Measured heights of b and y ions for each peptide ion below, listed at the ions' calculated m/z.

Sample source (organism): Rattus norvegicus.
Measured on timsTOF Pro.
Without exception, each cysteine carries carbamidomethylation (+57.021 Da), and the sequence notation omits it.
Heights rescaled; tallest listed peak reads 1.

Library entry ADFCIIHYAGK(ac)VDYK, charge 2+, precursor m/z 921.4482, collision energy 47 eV
310.18[0.740] <y2>
334.14[0.139] <b3>
425.20[0.384] <y3>
494.17[0.360] <b4>
524.27[0.323] <y4>
607.25[0.553] <b5>
694.38[0.208] <y5>
720.34[0.242] <b6>
751.40[0.148] <y6>
822.44[0.405] <y7>
857.40[0.236] <b7>
985.50[0.429] <y8>
1020.46[0.205] <b8>
1091.50[0.060] <b9>
1122.56[1.000] <y9>
1148.52[0.160] <b10>
1235.64[0.462] <y10>
1318.62[0.187] <b11>
1348.73[0.060] <y11>
1417.69[0.136] <b12>
1532.72[0.184] <b13>

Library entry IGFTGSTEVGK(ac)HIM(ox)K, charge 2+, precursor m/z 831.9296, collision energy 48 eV
294.15[1.000] <y2>
318.18[0.727] <b3>
407.23[0.943] <y3>
419.23[0.830] <b4>
544.29[0.660] <y4>
664.33[0.349] <b7>
714.40[0.585] <y5>
771.42[0.528] <y6>
793.37[0.340] <b8>
870.49[0.217] <y7>
892.44[0.453] <b9>
949.46[0.368] <b10>
999.53[0.321] <y8>
1100.58[0.594] <y9>
1119.57[0.217] <b11>
1187.61[0.340] <y10>
1244.63[0.208] <y11>
1256.63[0.264] <b12>

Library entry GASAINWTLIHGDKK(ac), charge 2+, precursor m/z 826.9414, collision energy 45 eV
287.14[1.000] <b4>
317.22[0.427] <y2>
400.22[0.270] <b5>
432.25[0.245] <y3>
489.27[0.588] <y4>
514.26[0.137] <b6>
626.33[0.853] <y5>
700.34[0.181] <b7>
739.41[0.294] <y6>
801.39[0.402] <b8>
852.49[0.211] <y7>
914.47[0.152] <b9>
953.54[0.902] <y8>
1027.56[0.230] <b10>
1139.62[0.539] <y9>
1164.62[0.162] <b11>
1253.66[0.417] <y10>
1336.66[0.279] <b13>
1366.75[0.054] <y11>
1437.78[0.270] <y12>

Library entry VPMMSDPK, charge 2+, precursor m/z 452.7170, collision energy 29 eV
244.17[0.484] <y2>
328.17[0.437] <b3>
446.22[0.217] <y4>
459.21[0.295] <b4>
546.24[0.138] <b5>
577.27[0.323] <y5>
661.27[0.299] <b6>
708.31[1.000] <y6>
805.36[0.280] <y7>